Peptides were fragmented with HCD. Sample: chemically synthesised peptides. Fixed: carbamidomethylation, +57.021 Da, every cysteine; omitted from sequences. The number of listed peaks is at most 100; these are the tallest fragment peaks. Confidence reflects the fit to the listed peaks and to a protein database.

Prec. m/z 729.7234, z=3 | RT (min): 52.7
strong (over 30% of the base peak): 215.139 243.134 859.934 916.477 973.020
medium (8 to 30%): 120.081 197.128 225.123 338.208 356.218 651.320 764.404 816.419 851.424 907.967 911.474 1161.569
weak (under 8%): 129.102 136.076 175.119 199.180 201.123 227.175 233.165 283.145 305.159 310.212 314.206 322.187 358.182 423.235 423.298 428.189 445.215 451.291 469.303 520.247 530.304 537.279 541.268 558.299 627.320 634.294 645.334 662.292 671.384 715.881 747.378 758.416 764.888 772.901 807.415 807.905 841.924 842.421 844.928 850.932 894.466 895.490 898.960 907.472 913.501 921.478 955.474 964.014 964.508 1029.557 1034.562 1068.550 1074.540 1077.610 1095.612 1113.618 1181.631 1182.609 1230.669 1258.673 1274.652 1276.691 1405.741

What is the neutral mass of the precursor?
2186.148 Da, where the mass equals 3 times (m/z − 1.00728).

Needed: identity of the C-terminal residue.
The residue is arginine (R).

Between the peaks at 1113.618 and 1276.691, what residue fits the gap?
The spacing comes out at 163.073. That corresponds to tyrosine (Y), residue mass 163.063.

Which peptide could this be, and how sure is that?
ELILSSNRISYFLNNTFR [very high]

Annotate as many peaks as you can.
* 120.081 = immonium F
* 136.076 = immonium Y
* 175.119 = y1
* 199.180 = internal LI-CO
* 201.123 = internal LS
* 215.139 = a2
* 225.123 = b2-H2O
* 227.175 = internal LI
* 243.134 = b2
* 305.159 = y2-NH3
* 314.206 = internal ILS
* 322.187 = y2
* 338.208 = b3-H2O
* 356.218 = b3
* 358.182 = internal SNR
* 423.235 = y3
* 445.215 = internal SSNR
* 451.291 = b4-H2O
* 469.303 = b4
* 520.247 = y4-NH3
* 537.279 = y4
* 634.294 = y5-NH3
* 651.320 = y5
* 715.881 = y11^2+
* 747.378 = y6-NH3
* 764.404 = y6
* 772.901 = y12^2+
* 807.415 = y13-H2O^2+
* 807.905 = y13-NH3^2+
* 816.419 = y13^2+
* 850.932 = y14-H2O^2+
* 851.424 = y14-NH3^2+
* 859.934 = y14^2+
* 907.472 = y15-H2O^2+
* 907.967 = y15-NH3^2+
* 911.474 = y7
* 916.477 = y15^2+
* 964.014 = y16-H2O^2+
* 964.508 = y16-NH3^2+
* 973.020 = y16^2+
* 1029.557 = y17^2+
* 1074.540 = y8
* 1095.612 = b10-H2O
* 1113.618 = b10
* 1161.569 = y9
* 1258.673 = b11-H2O
* 1274.652 = y10
* 1276.691 = b11
* 1405.741 = b12-H2O

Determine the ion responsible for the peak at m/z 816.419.
That peak, m/z 816.419, is y13^2+: the last 13 residues (SNRISYFLNNTFR), charge 2+.